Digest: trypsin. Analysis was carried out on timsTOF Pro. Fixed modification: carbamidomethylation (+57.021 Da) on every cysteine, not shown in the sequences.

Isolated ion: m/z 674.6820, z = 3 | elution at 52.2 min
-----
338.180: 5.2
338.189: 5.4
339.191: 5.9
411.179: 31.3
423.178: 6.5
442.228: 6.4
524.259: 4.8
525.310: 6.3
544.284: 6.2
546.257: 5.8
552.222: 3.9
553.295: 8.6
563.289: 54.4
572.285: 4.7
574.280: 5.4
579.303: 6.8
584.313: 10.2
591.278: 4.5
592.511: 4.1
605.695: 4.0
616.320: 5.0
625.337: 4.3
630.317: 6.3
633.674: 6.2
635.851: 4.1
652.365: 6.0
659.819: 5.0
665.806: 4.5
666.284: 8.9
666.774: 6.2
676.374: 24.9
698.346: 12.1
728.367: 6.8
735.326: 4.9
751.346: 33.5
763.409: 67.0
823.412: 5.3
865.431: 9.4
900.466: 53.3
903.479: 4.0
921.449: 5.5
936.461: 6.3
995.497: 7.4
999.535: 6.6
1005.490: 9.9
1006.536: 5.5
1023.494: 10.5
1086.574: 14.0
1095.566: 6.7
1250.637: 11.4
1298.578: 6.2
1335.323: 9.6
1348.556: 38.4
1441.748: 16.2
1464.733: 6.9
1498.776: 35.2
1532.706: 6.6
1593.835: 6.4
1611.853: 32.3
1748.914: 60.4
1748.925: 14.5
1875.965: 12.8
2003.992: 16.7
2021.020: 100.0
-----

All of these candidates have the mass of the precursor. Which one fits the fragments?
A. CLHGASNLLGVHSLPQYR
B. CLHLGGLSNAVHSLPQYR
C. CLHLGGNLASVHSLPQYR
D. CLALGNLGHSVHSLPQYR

The answer is C. b and y ions matched: 11 for A, 14 for B, 19 for C and 11 for D.

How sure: very strong
Annotation: {"763.41": "y6", "1748.91": "y16", "563.29": "y4", "900.47": "y7", "1498.78": "y14", "1611.85": "y15", "411.18": "b3", "676.37": "y5", "1441.75": "y13", "1086.57": "y9", "1023.49": "b10", "1005.49": "b10-H2O", "865.43": "b8", "579.30": "y10++", "999.54": "y8", "442.23": "y7-NH3++", "1593.84": "y15-H2O", "936.46": "b9", "630.32": "b12++", "546.26": "y4-NH3", "338.18": "y2", "735.33": "b7-NH3", "524.26": "b4", "635.85": "y11++"}